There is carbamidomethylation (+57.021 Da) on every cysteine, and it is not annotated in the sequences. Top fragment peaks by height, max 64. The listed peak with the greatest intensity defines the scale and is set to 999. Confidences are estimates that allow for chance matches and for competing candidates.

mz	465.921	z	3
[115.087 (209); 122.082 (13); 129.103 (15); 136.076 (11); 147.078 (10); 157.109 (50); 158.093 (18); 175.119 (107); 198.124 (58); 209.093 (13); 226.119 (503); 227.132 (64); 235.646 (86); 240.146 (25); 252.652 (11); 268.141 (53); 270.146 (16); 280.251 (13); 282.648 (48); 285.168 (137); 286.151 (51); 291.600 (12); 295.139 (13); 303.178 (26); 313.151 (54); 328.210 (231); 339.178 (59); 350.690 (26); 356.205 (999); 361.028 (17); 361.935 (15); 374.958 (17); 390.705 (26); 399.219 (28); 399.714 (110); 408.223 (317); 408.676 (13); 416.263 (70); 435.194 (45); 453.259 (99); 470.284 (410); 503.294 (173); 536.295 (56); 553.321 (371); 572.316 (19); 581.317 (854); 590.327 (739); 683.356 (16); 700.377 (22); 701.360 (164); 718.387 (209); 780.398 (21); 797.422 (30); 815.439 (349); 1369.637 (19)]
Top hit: RQAPQPQSSLQR
Probability correct: 99%
Molecular formula: C57H98N22O19
Calculated mass: 1394.7379 Da
Matched intensity: 85%
Organism: Homo sapiens
Marked peaks: y1-H2O 157.109; y1-NH3 158.093; y1 175.119; int(PQ-CO) 198.124; int(PQ) 226.119; b4²⁺ 227.132; b2-NH3 268.141; b5-NH3²⁺ 282.648; b2 285.168; y2-NH3 286.151; int(PQS-H2O) 295.139; y2 303.178; int(PQS) 313.151; a3 328.210; b3-NH3 339.178; y6-H2O²⁺ 350.690; b3 356.205; y7-H2O²⁺ 399.219; y7-NH3²⁺ 399.714; y7²⁺ 408.223; y3 416.263; b4 453.259; y4 503.294; a5 553.321; y5-H2O 572.316; b5 581.317; y5 590.327; y6-H2O 700.377; y6-NH3 701.360; y6 718.387; y7-H2O 797.422; y7 815.439

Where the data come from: Source organism: Homo sapiens. Fragmentation by HCD.